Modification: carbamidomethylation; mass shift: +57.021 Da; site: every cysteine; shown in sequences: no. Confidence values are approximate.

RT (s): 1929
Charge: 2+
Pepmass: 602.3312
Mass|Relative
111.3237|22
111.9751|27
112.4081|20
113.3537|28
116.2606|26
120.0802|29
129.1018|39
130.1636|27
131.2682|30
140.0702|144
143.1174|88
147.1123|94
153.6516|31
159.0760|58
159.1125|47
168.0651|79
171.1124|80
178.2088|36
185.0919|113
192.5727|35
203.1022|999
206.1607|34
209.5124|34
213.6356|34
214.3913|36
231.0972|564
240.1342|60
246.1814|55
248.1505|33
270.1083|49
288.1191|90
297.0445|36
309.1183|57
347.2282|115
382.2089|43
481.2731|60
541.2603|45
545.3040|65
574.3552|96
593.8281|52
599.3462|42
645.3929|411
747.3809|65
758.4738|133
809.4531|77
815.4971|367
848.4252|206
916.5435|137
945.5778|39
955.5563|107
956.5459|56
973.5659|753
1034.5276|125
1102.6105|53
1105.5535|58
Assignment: TEGTGIANLTVK, probability 99%
Modified residues: none; Calculated mass: 1202.6507 Da; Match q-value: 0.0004; Protein: Lipid/polyisoprenoid-binding YceI-like domain-containing protein (Fjoh_1781, A5FJ05); Location: 51-62; Species: Flavobacterium johnsoniae; Precursor neutral mass: 1202.648 Da; Peptide ends: one end was not made by the enzyme
Fragment matches:
203.1022: a2
973.5659: y10
231.0972: b2
645.3929: y6
815.4971: y8
916.5435: y9
758.4738: y7
347.2282: y3
955.5563: y10-H2O
574.3552: y5
147.1123: y1
288.1191: b3
143.1174: GI-CO internal
171.1124: GI internal
159.0760: GT internal
956.5459: y10-NH3
246.1814: y2
1102.6105: y11
270.1083: b3-H2O
541.2603: b6-H2O
129.1018: y1-H2O

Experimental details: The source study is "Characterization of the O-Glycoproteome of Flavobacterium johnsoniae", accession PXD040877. The sample comes from Flavobacterium johnsoniae UW101. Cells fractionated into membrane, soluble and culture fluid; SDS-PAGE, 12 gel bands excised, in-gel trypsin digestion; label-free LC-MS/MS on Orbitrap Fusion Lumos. Conditions of this sample: strain: UW101; extract: SDS-PAGE gel bands, trypsin digest. Peptides were generated by digestion with trypsin. The instrument in this experiment was Orbitrap Fusion Lumos.